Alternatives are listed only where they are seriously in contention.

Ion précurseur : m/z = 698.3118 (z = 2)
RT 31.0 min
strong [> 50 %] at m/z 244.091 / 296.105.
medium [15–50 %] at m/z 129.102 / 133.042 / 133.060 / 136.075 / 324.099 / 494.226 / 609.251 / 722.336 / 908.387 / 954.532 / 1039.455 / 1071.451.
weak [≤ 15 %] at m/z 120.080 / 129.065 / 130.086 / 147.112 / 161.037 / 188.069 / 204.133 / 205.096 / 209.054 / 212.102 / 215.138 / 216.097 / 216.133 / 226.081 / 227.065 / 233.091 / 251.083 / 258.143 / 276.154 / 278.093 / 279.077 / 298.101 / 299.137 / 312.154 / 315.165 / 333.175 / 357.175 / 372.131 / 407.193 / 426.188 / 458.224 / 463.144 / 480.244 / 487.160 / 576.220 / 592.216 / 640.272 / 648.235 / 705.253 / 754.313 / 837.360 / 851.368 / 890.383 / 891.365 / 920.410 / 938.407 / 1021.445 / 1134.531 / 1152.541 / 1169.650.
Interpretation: DQLTTDLN[Deamidated]SMEK
Match probability: 99%
Competing matches: n/a
Modified residues: deamidation on N8
Molecular formula: C56H94N14O25S
Calculated monoisotopic mass: 1394.6235 Da
Mass error: -10.4 ppm
Explained intensity: 40%
Protein match: Transforming acidic coiled-coil-containing protein 3 (TACC3, Q9Y6A5)
Protein positions: 709-720
Matched peaks: y1-H2O at 129.102, y1-NH3 at 130.086, y1 at 147.112, a2 at 216.097, b2-H2O at 226.081, b2-NH3 at 227.065, b2 at 244.091, y2-H2O at 258.143, y2 at 276.154, b3 at 357.175, y3 at 407.193, b4 at 458.224, internal N[Deamidated]SME at 463.144, y4 at 494.226, y5 at 609.251, y6 at 722.336, y7 at 837.360, y8 at 938.407, y9-H2O at 1021.445, y9 at 1039.455, y10-H2O at 1134.531, y10 at 1152.541

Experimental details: Sample source (organism): Homo sapiens. The sample: strain: A549; material: cell lysate immunoprecipitate; extract: anti-FLAG immunoprecipitation. Digestion of the proteins employed trypsin. Data were collected with HCD fragmentation on Orbitrap Exploris 480.